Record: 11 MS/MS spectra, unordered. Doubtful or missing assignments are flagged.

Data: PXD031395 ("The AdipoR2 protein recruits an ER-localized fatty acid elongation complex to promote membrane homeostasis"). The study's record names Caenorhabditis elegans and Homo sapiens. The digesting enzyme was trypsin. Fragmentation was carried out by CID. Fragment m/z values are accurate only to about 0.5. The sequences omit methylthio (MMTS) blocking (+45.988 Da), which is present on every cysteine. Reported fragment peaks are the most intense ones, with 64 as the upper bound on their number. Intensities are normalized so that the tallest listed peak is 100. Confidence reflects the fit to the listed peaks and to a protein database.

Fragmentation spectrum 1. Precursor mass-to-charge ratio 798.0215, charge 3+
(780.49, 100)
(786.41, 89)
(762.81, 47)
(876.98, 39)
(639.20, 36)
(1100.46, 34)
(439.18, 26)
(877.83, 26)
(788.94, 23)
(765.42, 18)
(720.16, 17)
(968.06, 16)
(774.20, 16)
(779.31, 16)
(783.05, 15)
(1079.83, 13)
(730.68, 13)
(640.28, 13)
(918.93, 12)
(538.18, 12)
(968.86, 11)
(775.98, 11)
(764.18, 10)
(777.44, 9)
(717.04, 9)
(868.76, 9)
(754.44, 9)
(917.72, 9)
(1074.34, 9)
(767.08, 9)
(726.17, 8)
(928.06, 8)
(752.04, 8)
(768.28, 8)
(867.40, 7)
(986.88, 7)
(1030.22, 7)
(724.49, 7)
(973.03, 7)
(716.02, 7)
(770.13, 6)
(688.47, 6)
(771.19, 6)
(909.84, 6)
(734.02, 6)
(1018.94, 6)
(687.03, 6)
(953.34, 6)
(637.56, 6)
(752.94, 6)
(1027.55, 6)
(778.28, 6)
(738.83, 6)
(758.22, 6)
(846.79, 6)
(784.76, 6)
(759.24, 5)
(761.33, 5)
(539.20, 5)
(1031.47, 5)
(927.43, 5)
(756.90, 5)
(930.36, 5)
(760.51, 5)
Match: LIEAEDNMNCQMSNITVTYR via the M+1 peak
Match confidence: 75%
Runners-up: LIEAEDN(deam)MNCQMSNITVTYR (prob. 10%)
The 1 Da shift has two readings: isotope or deamidation.
Protein's organism: Homo sapiens
Peaks accounted for (first sequence):
m/z 876.98: b15++
m/z 639.20: y5
m/z 439.18: y3
m/z 720.16: b12++
m/z 968.06: b17-H2O++
m/z 640.28: y5 M+1
m/z 538.18: y4
m/z 754.44: b13-H2O++
m/z 1030.22: b9
m/z 953.34: y8
m/z 539.20: y4 M+1
m/z 927.43: b16++

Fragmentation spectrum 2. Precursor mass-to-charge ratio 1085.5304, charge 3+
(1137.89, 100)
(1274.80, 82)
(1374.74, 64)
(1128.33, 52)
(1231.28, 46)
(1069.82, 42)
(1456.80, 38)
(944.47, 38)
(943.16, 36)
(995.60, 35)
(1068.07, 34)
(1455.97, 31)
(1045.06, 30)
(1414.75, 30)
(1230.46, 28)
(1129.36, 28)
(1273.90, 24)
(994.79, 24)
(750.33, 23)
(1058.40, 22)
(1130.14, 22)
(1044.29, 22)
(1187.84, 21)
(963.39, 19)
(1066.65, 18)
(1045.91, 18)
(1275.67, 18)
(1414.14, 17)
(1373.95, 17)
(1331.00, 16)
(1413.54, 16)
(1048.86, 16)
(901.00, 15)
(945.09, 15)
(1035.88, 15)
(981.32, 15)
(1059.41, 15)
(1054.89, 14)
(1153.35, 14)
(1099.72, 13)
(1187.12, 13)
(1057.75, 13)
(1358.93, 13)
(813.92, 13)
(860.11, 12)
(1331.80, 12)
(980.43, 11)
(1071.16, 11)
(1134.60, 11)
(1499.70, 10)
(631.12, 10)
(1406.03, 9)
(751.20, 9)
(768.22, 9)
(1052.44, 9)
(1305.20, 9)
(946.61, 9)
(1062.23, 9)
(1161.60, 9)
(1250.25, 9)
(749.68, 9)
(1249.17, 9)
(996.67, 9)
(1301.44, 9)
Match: SSGLYSLSSVVSVTSSSQPVTCNVAHPATNTK
Match confidence: 99%
Elemental formula: C136H224N38O50S2; Calculated monoisotopic mass: 3253.5595 Da
Peaks accounted for:
m/z 1137.89: y22++
m/z 944.47: y18++
m/z 1455.97: y28++
m/z 1230.46: y24++
m/z 963.39: b10-H2O
m/z 1331.00: y26++
m/z 901.00: y17++
m/z 981.32: b10
m/z 1187.12: y23++
m/z 813.92: y15++
m/z 768.22: y7
m/z 1052.44: y10

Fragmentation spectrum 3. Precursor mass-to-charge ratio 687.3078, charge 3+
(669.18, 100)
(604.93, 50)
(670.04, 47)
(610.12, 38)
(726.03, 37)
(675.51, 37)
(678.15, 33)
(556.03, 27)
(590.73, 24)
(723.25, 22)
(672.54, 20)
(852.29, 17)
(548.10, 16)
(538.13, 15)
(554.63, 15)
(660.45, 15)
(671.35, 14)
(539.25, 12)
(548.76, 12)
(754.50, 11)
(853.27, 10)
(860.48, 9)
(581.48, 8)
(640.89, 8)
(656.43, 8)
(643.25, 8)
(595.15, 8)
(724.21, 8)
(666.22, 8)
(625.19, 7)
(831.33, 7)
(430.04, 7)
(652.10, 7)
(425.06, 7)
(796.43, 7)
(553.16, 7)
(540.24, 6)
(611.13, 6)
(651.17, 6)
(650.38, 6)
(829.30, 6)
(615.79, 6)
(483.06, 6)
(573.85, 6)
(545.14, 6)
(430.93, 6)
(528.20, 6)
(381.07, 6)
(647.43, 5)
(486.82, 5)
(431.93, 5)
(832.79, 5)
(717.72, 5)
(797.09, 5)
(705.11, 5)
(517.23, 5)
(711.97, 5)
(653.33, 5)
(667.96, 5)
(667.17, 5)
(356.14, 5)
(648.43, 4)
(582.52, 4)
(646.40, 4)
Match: TGVHHYN(deam)GNNIELGTACGR
Match confidence: 55%
Runners-up: TGVHHYNGN(deam)NIELGTACGR (prob. 10%)
These differ only in where the modification sits.
Peaks accounted for (first sequence):
m/z 669.18: b12++
m/z 604.93: b11++
m/z 610.12: y6
m/z 726.03: b13++
m/z 556.03: y15+++
m/z 723.25: y7
m/z 852.29: y8
m/z 548.10: b10++
m/z 660.45: b12-H2O++
m/z 754.50: b14++
m/z 853.27: y8 M+1
m/z 724.21: y7 M+1
m/z 553.16: y5
m/z 611.13: y6 M+1
m/z 381.07: y3

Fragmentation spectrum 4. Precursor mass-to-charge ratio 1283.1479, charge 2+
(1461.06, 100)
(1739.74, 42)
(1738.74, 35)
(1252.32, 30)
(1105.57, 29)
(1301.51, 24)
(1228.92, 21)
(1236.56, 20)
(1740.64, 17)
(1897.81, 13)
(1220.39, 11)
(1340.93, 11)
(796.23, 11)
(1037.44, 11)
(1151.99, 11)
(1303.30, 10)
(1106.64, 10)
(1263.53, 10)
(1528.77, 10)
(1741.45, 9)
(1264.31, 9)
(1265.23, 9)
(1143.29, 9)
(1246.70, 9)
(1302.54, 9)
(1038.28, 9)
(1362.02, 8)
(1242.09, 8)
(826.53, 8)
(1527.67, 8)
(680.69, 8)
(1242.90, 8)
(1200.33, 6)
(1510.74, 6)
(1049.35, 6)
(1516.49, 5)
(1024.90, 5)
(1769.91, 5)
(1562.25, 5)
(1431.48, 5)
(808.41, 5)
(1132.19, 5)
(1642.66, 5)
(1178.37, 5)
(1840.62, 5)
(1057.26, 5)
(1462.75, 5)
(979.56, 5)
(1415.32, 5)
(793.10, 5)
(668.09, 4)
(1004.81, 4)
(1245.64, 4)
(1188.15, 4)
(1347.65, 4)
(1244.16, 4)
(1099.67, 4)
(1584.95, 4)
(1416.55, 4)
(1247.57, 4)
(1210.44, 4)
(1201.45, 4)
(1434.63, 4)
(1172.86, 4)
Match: NLQIAQGTPGGLITYGAIDTVN(deam)CAK
Match confidence: 60%
Runners-up: NLQIAQGTPGGLITYGAIDTVNCAK via the M+1 peak (prob. 25%)
The 1 Da shift has two readings: isotope or deamidation.
Protein's organism: Caenorhabditis elegans
Peaks accounted for (first sequence):
m/z 1739.74: y17
m/z 1105.57: y22++
m/z 1740.64: y17 M+1
m/z 1897.81: y19
m/z 1037.44: b11
m/z 1263.53: b13
m/z 1528.77: y14
m/z 1246.70: b13-NH3
m/z 1302.54: y12
m/z 826.53: b8
m/z 1527.67: b15
m/z 808.41: b8-H2O
m/z 1642.66: y16
m/z 1245.64: b13-H2O
m/z 1347.65: b14-NH3
m/z 1247.57: b13-NH3 M+1
m/z 1201.45: y11

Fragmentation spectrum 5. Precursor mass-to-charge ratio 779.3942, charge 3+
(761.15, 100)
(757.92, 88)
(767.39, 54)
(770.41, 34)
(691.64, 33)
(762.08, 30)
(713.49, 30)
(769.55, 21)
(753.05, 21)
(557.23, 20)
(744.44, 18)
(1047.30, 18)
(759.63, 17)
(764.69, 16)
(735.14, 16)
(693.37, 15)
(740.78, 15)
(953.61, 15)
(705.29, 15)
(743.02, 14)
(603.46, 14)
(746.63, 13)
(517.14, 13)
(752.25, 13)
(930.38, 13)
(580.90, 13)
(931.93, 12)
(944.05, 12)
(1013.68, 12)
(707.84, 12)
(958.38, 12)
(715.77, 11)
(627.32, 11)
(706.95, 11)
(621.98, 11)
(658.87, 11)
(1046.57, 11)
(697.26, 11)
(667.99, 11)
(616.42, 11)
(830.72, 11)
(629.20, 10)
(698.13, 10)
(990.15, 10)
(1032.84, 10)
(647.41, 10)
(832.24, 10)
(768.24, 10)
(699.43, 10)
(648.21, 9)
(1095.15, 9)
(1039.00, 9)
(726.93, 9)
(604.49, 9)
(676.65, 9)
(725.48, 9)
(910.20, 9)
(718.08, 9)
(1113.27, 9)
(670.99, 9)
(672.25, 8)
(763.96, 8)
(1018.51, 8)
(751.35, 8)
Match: DKLNNM(ox)VLFDQATYDKLYK via the M+1 peak
Match confidence: 65%
Peaks accounted for:
m/z 753.05: y12++
m/z 930.38: y7
m/z 1013.68: b17++
m/z 1046.57: y17++
m/z 667.99: b11++
m/z 990.15: y16++
m/z 1095.15: b18++

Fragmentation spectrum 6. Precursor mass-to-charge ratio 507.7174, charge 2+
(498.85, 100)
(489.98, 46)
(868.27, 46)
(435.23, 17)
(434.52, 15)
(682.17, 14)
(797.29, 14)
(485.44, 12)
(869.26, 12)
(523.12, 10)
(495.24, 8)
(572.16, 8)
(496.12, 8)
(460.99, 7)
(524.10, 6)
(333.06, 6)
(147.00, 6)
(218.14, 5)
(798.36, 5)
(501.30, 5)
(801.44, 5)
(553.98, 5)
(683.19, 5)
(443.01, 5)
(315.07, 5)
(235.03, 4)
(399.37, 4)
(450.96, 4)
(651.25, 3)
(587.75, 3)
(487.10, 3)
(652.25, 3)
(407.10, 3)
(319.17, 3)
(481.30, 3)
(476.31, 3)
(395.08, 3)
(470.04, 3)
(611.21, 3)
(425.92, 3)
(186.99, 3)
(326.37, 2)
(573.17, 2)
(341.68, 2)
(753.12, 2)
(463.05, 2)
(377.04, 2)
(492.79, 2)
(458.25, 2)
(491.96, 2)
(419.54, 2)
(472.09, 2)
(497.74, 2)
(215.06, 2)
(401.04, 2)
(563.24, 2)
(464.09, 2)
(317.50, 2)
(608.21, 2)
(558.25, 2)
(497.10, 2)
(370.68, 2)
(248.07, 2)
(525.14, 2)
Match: HPGDFGADAQ
Match confidence: 99%
Elemental formula: C43H59N13O16; Calculated monoisotopic mass: 1013.4203 Da
Peaks accounted for:
m/z 498.85: p-H2O++
m/z 868.27: b9
m/z 434.52: b9++
m/z 682.17: b7
m/z 797.29: b8
m/z 869.26: b9 M+1
m/z 333.06: y3
m/z 147.00: y1
m/z 218.14: y2
m/z 798.36: b8 M+1
m/z 683.19: b7 M+1
m/z 443.01: y5-H2O
m/z 315.07: y3-H2O
m/z 235.03: b2
m/z 407.10: b4
m/z 611.21: b6

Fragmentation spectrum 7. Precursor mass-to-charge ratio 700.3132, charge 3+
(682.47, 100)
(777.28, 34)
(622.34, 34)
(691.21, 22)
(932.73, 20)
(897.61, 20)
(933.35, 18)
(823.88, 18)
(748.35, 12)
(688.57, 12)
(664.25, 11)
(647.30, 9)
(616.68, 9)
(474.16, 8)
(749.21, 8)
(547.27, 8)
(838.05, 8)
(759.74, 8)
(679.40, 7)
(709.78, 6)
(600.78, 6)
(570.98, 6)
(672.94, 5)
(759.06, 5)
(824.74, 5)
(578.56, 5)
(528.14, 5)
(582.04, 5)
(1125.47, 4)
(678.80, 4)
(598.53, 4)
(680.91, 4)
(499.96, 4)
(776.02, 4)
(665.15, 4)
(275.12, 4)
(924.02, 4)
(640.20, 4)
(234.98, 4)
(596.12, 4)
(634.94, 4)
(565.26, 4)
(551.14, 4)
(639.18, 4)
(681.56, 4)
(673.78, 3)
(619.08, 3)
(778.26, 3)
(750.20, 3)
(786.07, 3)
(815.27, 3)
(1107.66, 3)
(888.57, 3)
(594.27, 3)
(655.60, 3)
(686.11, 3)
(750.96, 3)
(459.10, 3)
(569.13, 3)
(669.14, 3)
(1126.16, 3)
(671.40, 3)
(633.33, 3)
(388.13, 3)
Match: SFAM(ox)EVCLTGN(deam)HVTAQEAK
Match confidence: 65%
Runners-up: SFAM(ox)EVCLTGNHVTAQ(deam)EAK (prob. 25%)
These differ only in where the modification sits.
Protein's organism: Caenorhabditis elegans
Peaks accounted for (first sequence):
m/z 777.28: b14++
m/z 622.34: y17+++
m/z 897.61: y16++
m/z 933.35: y17++
m/z 823.88: y15++
m/z 664.25: b6-NH3
m/z 647.30: y6
m/z 709.78: y13++
m/z 499.96: y9++
m/z 665.15: b6-NH3 M+1
m/z 234.98: b2

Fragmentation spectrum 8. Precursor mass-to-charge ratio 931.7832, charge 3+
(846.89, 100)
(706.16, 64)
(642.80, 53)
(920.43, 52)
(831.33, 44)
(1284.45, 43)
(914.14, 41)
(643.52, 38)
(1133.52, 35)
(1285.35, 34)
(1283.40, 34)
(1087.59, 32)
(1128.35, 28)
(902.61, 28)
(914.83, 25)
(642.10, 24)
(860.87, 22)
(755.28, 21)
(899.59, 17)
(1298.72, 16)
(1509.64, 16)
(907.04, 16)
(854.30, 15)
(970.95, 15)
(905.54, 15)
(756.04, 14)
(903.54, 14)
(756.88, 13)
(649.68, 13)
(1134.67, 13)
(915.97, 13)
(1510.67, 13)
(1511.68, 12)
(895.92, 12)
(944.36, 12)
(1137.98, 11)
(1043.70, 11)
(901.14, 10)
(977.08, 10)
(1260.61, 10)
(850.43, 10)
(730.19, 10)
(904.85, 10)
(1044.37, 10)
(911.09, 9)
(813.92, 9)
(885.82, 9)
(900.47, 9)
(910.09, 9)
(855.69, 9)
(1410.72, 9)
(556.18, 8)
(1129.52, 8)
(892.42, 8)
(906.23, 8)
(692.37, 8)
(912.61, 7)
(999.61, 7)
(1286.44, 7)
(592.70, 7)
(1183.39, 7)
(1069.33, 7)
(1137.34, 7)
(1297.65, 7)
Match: VVTPNNEVDTIDIVPIEDGESYAM(ox)R via the M+1 peak
Match confidence: 75%
Runners-up: VVTPN(deam)NEVDTIDIVPIEDGESYAM(ox)R (prob. 5%); VVTPNN(deam)EVDTIDIVPIEDGESYAM(ox)R (prob. 5%)
The 1 Da shift has two readings: isotope or deamidation.
Protein's organism: Caenorhabditis elegans
Peaks accounted for (first sequence):
m/z 706.16: b13++
m/z 1283.40: y11
m/z 860.87: b16++
m/z 755.28: b14++ or y6-NH3
m/z 1509.64: b14
m/z 649.68: b12++
m/z 1510.67: b14 M+1
m/z 944.36: y8
m/z 1410.72: b13
m/z 556.18: y4
m/z 912.61: y16++
m/z 1069.33: b10

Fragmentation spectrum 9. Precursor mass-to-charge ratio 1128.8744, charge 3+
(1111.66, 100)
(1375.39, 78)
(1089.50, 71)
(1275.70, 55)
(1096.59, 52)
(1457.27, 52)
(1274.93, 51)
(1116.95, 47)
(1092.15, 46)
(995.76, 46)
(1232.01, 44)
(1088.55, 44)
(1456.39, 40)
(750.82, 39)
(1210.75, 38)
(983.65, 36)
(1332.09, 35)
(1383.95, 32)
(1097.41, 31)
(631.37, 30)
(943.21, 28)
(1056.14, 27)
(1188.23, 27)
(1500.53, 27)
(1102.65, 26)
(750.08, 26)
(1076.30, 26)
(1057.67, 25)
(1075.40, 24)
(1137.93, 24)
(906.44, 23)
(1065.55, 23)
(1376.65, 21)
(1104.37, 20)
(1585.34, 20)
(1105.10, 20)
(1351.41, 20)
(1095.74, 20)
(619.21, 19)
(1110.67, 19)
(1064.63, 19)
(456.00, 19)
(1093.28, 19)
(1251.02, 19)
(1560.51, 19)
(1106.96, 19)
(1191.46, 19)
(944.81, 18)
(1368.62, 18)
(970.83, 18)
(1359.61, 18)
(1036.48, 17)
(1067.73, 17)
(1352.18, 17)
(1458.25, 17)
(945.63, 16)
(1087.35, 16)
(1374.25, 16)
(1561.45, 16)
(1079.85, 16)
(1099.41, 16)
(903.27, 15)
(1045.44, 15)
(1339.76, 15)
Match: QSSGLYSLSSVVSVTSSSQPVTCN(deam)VAHPATNTK via the M+1 peak
Match confidence: 25%
Runners-up: QSSGLYSLSSVVSVTSSSQPVTCN(deam)VAHPATN(deam)TK (prob. 20%); QSSGLYSLSSVVSVTSSSQ(deam)PVTCN(deam)VAHPATNTK (prob. 15%); QSSGLYSLSSVVSVTSSSQPVTCNVAHPATN(deam)TK via the M+1 peak (prob. 10%)
Peaks accounted for (first sequence):
m/z 1274.93: y25++
m/z 995.76: y19++
m/z 1088.55: y21++
m/z 1456.39: y28++
m/z 631.37: y6
m/z 943.21: b19++
m/z 1137.93: y22++
m/z 906.44: b9-NH3
m/z 1376.65: b14-H2O
m/z 619.21: b6-NH3
m/z 944.81: y18++
m/z 1045.44: y20++

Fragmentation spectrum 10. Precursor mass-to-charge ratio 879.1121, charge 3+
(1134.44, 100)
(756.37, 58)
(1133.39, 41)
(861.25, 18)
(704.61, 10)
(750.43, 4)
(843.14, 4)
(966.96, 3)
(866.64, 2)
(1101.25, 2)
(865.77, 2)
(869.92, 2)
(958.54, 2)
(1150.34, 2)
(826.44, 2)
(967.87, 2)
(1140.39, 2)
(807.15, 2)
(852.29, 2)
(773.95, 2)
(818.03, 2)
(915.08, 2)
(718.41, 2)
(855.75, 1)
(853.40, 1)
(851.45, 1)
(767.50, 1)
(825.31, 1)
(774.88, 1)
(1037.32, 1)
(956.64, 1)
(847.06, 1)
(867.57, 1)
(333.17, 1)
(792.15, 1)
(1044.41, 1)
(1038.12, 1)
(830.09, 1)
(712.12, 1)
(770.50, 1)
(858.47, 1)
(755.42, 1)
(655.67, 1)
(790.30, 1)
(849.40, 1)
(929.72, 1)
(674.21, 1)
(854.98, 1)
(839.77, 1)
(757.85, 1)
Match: AAAYALQESPVVN(deam)AVLDENEIVYR
Match confidence: 30%
Peaks accounted for:
m/z 1133.39: y9-NH3
m/z 1101.25: b11
m/z 865.77: y15++

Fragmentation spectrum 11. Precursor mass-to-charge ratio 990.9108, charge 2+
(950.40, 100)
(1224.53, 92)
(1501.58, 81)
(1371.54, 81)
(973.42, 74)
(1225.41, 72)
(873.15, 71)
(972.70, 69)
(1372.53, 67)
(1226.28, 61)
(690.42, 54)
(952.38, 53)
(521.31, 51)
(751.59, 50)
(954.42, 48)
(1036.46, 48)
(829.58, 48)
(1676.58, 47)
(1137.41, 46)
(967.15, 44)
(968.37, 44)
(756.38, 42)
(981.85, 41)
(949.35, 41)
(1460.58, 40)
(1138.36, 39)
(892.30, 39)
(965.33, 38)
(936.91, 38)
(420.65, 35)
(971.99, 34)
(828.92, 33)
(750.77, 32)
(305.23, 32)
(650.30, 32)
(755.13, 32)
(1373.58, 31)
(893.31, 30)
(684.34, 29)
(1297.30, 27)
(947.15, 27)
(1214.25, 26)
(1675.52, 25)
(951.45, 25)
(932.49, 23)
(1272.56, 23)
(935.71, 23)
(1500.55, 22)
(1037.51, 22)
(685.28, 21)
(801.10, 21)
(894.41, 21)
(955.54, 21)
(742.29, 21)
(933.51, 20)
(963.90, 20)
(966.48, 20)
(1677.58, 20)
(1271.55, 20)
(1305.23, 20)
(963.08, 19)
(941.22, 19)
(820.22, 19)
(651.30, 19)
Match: SCSGVEFSTSGHAYTDTGK via the M+1 peak
Match confidence: 99%
Elemental formula: C81H122N22O32S2; Calculated monoisotopic mass: 1978.8037 Da; Protein's organism: Homo sapiens
Peaks accounted for:
m/z 1224.53: y12
m/z 1371.54: y13
m/z 1372.53: y13 M+1
m/z 521.31: y5
m/z 1036.46: y10
m/z 1137.41: y11
m/z 756.38: b7
m/z 949.35: y9
m/z 1138.36: y11 M+1
m/z 892.30: y8
m/z 828.92: y16++
m/z 750.77: y14++
m/z 305.23: y3
m/z 755.13: y7
m/z 684.34: y6
m/z 947.15: y18++
m/z 1675.52: b16
m/z 932.49: y9-NH3
m/z 1500.55: y14
m/z 1037.51: y10 M+1